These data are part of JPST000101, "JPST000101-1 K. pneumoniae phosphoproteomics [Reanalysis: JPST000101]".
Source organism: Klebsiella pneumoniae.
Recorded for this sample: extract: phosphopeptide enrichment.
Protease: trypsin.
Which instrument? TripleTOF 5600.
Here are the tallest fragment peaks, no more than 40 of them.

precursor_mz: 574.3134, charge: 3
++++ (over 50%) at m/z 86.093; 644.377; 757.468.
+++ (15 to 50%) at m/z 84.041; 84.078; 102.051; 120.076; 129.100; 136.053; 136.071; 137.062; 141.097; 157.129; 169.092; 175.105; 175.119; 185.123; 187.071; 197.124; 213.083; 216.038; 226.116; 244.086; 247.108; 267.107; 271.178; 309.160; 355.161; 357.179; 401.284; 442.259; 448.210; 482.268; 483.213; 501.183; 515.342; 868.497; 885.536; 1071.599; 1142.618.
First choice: LAEPAPAGEQLENILR (highly likely)
Modifications: none; Monoisotopic mass: 1719.9155 Da; Mass error: +1.6 ppm; Cleavages seen: 9 of 15; Observed mass: 1719.918 Da
Matched peaks: 175.119 = y1+; 401.284 = y3+; 515.342 = y4+; 644.377 = y5+; 757.468 = y6+; 885.536 = y7+; 1071.599 = y9+; 1142.618 = y10+; 482.268 = b5+; 271.178 = y2-NH3+; 868.497 = y7-NH3+; 355.161 = PAGE internal; 357.179 = LEN internal